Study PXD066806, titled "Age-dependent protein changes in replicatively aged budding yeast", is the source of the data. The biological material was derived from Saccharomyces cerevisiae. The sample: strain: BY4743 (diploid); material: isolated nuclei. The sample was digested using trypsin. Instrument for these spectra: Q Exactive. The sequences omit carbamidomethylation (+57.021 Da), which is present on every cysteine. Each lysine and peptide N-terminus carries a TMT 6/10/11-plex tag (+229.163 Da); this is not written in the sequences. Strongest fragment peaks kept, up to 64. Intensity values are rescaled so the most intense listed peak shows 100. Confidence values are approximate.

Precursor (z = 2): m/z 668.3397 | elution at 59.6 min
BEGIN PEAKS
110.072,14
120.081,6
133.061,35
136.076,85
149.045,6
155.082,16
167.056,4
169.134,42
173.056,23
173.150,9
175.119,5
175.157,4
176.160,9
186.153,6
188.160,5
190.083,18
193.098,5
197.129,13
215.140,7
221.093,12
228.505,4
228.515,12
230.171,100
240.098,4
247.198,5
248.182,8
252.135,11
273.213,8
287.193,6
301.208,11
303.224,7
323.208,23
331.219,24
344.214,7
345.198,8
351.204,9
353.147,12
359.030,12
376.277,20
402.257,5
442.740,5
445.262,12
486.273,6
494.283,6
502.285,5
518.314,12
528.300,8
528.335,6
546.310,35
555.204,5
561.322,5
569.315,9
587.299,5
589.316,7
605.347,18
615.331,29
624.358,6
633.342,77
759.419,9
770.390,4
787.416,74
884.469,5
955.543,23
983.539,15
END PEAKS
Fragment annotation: 133.061 (y1 +N); 190.083 (y2 +G); 353.147 (y3 +Y); 331.219 (b1 +T); 445.262 (b2 +N); 546.310 (b3 +T); 633.342 (b4 +S); 787.416 (b6 +PG); 884.469 (b7 +P); 983.539 (b8 +V); 173.056 (y2-17); 528.300 (b3-18); 615.331 (b4-18); 770.390 (b6-17); 303.224 (a1); 518.314 (a3); 605.347 (a4); 759.419 (a6); 955.543 (a8); 155.082 (internal PG); 169.134 (internal PV-28); 193.098 (internal YG-28); 197.129 (internal PV); 221.093 (internal YG); 252.135 (internal PGP); 351.204 (internal PGPV); 136.076 (imm Y); 230.171 (intact tag)
Potential peptides:
  TNTSPGPVYGN, 99%
Elemental formula: C55[13C]4H91N14[15N]O20
Monoisotopic mass: 1334.6669 Da
Precursor mass error: -1.6 ppm
Bond coverage: 9 of 10
Protein match: D-arabinono-1,4-lactone oxidase (ALO1, P54783)
Residues: 375-385
Peptide ends: one end was not made by the enzyme
Stretches of unproven order: P5-G6